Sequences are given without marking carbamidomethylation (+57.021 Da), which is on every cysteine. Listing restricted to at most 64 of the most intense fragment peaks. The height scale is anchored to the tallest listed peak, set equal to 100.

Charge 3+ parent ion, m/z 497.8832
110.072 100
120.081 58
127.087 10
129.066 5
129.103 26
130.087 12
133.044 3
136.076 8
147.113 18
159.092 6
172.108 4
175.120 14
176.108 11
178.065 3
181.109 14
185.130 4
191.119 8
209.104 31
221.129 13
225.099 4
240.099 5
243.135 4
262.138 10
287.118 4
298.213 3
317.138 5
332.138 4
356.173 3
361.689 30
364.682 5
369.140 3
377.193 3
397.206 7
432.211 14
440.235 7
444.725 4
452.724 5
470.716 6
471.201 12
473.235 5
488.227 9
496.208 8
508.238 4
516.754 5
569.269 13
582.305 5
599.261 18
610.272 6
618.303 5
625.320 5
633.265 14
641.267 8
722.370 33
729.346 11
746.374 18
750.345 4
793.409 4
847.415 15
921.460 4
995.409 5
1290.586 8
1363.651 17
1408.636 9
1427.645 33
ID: HAFDQM(ox)LHSM(ox)DK (99%)
Mods: oxidation on M6 and oxidation on M10; Elemental formula: C62H94N18O21S2; Matched intensity: 49%; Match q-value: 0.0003
Annotated peaks:
H immonium 110.072
F immonium 120.081
y1-H2O 129.103
y1-NH3 130.087
y1 147.113
a2 181.109
b2 209.104
internal HS 225.099
y2 262.138
y5 2+ 317.138
b3 356.173
y4-CH4SO 432.211
b4 471.201
y4 496.208
y5-CH4SO 569.269
b5 599.261
y5 633.265
y11-CH4SO 1290.586

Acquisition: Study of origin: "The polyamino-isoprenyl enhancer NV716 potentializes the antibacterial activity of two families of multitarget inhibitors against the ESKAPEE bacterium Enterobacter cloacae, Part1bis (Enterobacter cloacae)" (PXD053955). Species of origin: Enterobacter cloacae. Conditions of this sample: strain: ATCC 23355; material: cell lysate; extract: streptavidin enrichment of click-labelled proteins. The proteins were cleaved with trypsin. Acquisition was done on Q Exactive Plus. Note that fragments of known charge are reported as if singly charged.